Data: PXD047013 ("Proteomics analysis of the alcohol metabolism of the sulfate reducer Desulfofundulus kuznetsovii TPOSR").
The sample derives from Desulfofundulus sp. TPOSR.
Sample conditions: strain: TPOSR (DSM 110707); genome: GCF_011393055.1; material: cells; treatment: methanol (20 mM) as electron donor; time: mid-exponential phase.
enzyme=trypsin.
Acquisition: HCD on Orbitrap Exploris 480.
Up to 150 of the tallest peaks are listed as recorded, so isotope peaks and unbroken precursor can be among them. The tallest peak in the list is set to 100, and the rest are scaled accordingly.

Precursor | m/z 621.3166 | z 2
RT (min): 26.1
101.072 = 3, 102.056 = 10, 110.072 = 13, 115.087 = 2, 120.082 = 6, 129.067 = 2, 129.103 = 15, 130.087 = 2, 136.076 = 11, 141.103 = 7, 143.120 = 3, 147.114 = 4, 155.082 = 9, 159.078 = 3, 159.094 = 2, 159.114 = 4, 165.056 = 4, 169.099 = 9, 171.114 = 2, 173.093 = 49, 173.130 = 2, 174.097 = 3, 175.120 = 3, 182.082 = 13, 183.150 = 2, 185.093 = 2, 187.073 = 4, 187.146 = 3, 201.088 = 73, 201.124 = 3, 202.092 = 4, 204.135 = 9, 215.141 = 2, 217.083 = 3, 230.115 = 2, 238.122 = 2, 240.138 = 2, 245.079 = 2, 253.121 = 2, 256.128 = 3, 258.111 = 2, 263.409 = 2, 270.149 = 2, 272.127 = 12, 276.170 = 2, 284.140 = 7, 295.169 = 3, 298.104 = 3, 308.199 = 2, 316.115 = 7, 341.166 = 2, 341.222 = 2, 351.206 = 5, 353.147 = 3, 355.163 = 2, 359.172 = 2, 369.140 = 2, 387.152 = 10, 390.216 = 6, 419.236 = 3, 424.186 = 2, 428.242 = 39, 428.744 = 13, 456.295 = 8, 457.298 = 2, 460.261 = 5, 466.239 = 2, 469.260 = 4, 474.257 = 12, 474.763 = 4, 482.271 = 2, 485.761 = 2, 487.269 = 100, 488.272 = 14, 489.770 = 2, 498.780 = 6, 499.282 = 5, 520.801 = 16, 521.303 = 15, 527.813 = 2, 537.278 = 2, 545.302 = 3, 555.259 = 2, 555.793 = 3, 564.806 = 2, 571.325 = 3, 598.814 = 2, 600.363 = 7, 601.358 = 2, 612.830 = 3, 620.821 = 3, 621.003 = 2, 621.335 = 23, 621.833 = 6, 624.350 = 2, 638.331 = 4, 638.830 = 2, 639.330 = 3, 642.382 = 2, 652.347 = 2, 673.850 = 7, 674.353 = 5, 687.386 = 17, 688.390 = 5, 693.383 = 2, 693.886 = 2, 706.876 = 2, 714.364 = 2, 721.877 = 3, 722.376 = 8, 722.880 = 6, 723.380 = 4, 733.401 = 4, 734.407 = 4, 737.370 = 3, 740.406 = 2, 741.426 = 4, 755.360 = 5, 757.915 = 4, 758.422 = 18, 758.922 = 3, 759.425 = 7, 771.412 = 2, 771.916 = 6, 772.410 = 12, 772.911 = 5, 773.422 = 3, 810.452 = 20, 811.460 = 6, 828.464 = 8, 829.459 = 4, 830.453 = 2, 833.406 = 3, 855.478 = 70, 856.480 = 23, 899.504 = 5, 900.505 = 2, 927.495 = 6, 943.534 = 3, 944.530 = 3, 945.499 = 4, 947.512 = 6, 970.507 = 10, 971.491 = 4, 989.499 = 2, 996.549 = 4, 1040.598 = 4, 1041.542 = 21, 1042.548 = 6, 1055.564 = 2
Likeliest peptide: AEADPASIPWGK
Certainty: confident
Lower-ranked matches: none found
PTMs: none
Formula: C56H84N14O18
Precursor mass error: +7.9 ppm
Bond coverage: 9 of 11
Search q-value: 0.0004
Precursor neutral mass: 1240.619 Da
Specificity: one end was not made by the enzyme
Order not fixed by the main ion series: A1-E2, S7-I8
Ion assignments:
  102.056 Imm-E
  129.103 y1-H2O+
  130.087 y1-NH3+
  141.103 int(PA-CO)
  147.114 y1+
  159.078 int(AS)
  159.094 Imm-W
  169.099 int(PA)
  173.093 a2+
  173.130 int(SI-CO)
  174.097 a2+ 13C
  187.073 int(AD)
  201.088 b2+
  201.124 int(SI)
  202.092 b2+ 13C
  204.135 y2+
  238.122 int(PAS-H2O)
  256.128 int(PAS)
  272.127 b3+
  284.140 int(PW)
  298.104 int(EAD-H2O)
  316.115 int(EAD)
  355.163 int(ADPA)
  369.140 b4-H2O+
  387.152 b4+
  390.216 y3+
  419.236 y8-H2O++
  428.242 y8++
  428.744 y8++ 13C
  469.260 y4-H2O+
  485.761 y9++
  487.269 y4+
  488.272 y4+ 13C
  652.347 int(PASIPW)
  687.386 y6+
  688.390 y6+ 13C
  740.406 y7-H2O+
  755.360 b8+
  758.422 y7+
  759.425 y7+ 13C
  855.478 y8+
  856.480 y8+ 13C
  970.507 y9+
  1041.542 y10+
  1042.548 y10+ 13C